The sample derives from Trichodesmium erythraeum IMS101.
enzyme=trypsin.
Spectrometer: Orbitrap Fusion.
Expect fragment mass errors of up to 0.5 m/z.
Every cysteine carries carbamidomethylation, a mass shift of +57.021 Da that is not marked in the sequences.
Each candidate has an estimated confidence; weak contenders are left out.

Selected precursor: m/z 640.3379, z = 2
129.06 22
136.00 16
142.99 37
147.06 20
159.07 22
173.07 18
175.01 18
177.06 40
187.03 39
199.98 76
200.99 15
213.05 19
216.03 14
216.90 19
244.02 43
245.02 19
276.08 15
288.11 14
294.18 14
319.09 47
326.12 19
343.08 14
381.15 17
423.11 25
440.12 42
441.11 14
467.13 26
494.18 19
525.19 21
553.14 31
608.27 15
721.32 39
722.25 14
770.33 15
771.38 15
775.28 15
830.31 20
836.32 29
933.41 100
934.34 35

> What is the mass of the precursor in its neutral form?
The neutral mass is 1278.661 Da, from (m/z − 1.00728) × 2.

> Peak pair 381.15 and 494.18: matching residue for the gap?
Between the peaks lies a gap of 113.03, matching leucine or isoleucine (L/I), for which the residue mass is 113.08.

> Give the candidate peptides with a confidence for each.
* AAGFPDLNLSFK 0.99

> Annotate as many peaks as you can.
- y(1)-H2O, 129.06
- b(2), 142.99
- y(1), 147.06
- b(3), 199.98
- y(2)-H2O, 276.08
- y(2), 294.18
- a(4), 319.09
- y(3), 381.15
- y(8)++, 467.13
- y(4), 494.18
- y(5), 608.27
- y(6), 721.32
- y(6) M+1, 722.25
- y(7), 836.32
- y(8), 933.41
- y(8) M+1, 934.34

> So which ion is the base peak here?
m/z 933.41 is assigned as y(8), that is, the last 8 residues (PDLNLSFK), charge 1+.

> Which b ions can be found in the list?
b2 and b3.